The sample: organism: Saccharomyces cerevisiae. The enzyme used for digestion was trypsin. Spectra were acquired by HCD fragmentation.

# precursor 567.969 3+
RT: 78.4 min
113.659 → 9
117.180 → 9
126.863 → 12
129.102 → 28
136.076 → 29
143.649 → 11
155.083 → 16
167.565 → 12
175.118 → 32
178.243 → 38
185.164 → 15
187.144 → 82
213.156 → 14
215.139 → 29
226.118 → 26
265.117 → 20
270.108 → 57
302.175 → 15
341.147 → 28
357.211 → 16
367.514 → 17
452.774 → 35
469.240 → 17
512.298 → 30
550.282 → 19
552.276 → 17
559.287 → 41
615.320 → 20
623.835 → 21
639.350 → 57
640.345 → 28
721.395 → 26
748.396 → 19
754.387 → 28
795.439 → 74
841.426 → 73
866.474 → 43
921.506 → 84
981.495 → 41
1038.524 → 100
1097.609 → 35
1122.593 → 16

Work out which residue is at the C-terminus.
Arginine (R).

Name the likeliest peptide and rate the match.
DKLVEYISNQSHLR
Assignment confidence: 0.99
Next best: -

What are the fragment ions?
y(1) = 175.118; y(4) = 512.298; y(5) = 640.345; y(6) = 754.387; y(7) = 841.426; y(9)(2+) = 559.287; b(3) = 357.211; b(6) = 748.396; y(8)-17(2+) = 469.240; y(9)-18(2+) = 550.282; b(2)-18 = 226.118; Imm-Y = 136.076

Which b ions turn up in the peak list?
b3 and b6.

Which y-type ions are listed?
y1, y4, y5, y6, y7 and y9.

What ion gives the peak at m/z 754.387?
m/z 754.387 is assigned as y(6), that is, the last 6 residues (NQSHLR), charge 1+.